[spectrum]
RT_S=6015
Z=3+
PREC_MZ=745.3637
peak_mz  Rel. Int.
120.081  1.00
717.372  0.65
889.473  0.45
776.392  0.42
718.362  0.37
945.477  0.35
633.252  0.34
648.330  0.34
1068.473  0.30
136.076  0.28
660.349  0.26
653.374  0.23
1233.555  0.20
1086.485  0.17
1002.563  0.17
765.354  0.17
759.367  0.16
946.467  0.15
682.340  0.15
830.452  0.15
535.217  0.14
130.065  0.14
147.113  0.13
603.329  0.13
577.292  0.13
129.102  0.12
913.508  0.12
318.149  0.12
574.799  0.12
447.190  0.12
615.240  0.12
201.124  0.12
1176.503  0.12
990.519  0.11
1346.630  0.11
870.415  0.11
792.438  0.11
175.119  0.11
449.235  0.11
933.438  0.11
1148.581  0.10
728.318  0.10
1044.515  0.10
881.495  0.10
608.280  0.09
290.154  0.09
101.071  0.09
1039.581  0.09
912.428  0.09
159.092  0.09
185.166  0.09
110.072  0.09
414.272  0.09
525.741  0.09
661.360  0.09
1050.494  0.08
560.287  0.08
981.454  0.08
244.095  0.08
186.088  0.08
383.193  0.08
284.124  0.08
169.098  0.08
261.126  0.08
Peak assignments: {"175.119": "y1 +R", "603.329": "y5", "660.349": "y6 +G", "717.372": "y7 +G", "830.452": "y8 +I", "945.477": "y9 +D", "535.217": "b6", "933.438": "b10", "1176.503": "b12 +EN", "653.374": "y7-CH4SO", "186.088": "internal AGG", "136.076": "Imm-Y"}
Possible identities:
- AAGGDYPTTVENIDIGGPAM[Oxidation]IR	fairly confident
Theoretical neutral mass: 2233.0685 Da
Mass error: +0.3 ppm
Intensity explained: 24%
Backbone bonds with an ion: 9 of 21
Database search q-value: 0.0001
Observed mass: 2233.069 Da
Stretches of unproven order: A1-Y6, P7-V10, E11-N12, P18-I21
Further peaks fit a co-eluting peptide: HPLSSQDFSSFLLQAQSSGAK, 3+, precursor 745.71. Ions: y1 147.113, y5 449.235, y6 577.292, y7 648.330, b7 765.354, y8 776.392, y9 889.473, y10 1002.563, b10 1086.485, b11 1233.555, b12 1346.630

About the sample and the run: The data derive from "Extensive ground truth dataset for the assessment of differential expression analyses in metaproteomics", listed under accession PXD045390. Proteins were subjected to digestion with trypsin. Acquired on Orbitrap Exploris 480 with HCD.